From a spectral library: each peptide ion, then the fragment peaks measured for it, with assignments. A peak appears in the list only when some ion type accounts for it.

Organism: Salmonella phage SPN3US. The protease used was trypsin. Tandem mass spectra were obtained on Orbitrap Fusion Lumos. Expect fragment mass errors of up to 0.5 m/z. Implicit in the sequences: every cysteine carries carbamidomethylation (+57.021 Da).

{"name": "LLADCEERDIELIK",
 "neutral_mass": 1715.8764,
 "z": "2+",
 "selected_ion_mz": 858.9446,
 "ms2": [[129.2, 47, "y1-H2O"], [130.1, 52, "y1-NH3"], [147.0, 100, "y1"], [199.2, 76, "a2"], [227.2, 47, "b2"], [260.2, 65, "y2"], [298.2, 24, "b3"], [373.3, 34, "y3"], [413.3, 18, "b4"], [502.3, 17, "y4"], [615.4, 22, "y5"], [653.0, 22, "y10^2"], [672.9, 36, "b11^2"], [684.4, 14, "b6-H2O"], [730.3, 21, "y6"], [850.0, 26, "p-H2O^2"], [1102.5, 24, "b9"], [1344.7, 31, "b11"]]}
Assignment confidence: 99%